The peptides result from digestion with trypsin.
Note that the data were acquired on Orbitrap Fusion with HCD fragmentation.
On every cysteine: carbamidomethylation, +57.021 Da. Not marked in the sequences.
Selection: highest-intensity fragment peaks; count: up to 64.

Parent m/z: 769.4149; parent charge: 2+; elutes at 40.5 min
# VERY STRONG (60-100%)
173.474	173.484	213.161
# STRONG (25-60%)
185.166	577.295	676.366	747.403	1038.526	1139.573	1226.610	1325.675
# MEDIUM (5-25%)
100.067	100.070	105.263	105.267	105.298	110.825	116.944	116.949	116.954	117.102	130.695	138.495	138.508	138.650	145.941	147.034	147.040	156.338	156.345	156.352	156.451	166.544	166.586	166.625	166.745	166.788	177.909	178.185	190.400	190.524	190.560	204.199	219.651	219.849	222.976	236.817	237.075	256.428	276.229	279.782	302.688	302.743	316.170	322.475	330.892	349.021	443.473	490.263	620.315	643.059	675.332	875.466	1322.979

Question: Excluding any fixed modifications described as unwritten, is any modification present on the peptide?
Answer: No.

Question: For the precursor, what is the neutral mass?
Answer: 1536.815 Da. Working: subtract the proton mass 1.00728 from the m/z, then multiply by 2.

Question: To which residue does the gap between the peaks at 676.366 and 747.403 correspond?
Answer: Peak-to-peak difference 71.037; matches alanine (A), residue mass 71.037.

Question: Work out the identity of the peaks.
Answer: y5 = 490.263; y6 +S = 577.295; y7 +V = 676.366; y8 +A = 747.403; y9 +Q = 875.466; y10 +Y = 1038.526; y11 +T = 1139.573; y12 +S = 1226.610; y13 +V = 1325.675; b2 +VI = 213.161; a2 = 185.166

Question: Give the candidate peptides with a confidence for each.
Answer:
* VIVSTYQAVSGTGQK	99%

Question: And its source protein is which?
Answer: Aspartate-semialdehyde dehydrogenase (asd, Q726Q8), residues 152 to 166.

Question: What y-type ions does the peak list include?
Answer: y5, y6, y7, y8, y9, y10, y11, y12 and y13.

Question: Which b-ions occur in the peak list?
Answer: b2.